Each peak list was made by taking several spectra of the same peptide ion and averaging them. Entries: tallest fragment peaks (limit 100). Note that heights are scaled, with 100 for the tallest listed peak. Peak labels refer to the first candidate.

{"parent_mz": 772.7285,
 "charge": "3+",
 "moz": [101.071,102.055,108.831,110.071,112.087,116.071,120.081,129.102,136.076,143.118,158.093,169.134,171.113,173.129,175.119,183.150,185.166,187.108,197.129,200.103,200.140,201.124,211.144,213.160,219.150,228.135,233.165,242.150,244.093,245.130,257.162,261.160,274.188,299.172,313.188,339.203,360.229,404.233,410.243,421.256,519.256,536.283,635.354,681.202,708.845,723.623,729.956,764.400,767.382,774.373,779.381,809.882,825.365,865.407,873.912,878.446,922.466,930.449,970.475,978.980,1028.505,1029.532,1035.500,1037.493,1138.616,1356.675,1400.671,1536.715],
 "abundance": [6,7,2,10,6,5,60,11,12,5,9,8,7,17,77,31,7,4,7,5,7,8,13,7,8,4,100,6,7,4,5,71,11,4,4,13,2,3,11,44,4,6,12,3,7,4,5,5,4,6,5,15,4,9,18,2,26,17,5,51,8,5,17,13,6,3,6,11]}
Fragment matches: y1 +R (175.119), y2 +V (274.188), y3 +F (421.256), y4 +D (536.283), y5 +V (635.354), y6 +E (764.400), y8 +GT (922.466), y12++ (708.845), y14++ +AM (809.882), y15++ +Q (873.912), y16++ +L (930.449), y17++ +P (978.980), y18++ +V (1028.505), b2 +LF (261.160), b3 +V (360.229), y1-NH3 (158.093), y2-NH3 (257.162), y3-NH3 (404.233), y4-NH3 (519.256), y15-NH3++ (865.407), y17-NH3++ (970.475), a2 (233.165), VP-CO internal (169.134), PL-CO internal (183.150), VP internal (197.129), QA internal (200.103), PL internal (211.144), LQ internal (242.150), PF internal (245.130), LQA internal (313.188), PLQ internal (339.203), PLQA internal (410.243), imm Q (101.071), imm E (102.055), imm R-NH3 (112.087), imm F (120.081)
Interpretation: LFVPLQAMPFIDGTEVDFVR, carrying a sodium ion in place of a proton (+21.982 Da) at an undetermined site, 99%
From protein: Iron-sulfur cluster assembly protein SufA (sufA, P77667); Residues: 77-96

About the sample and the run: Species sampled: Escherichia coli. The spectra were recorded with HCD fragmentation.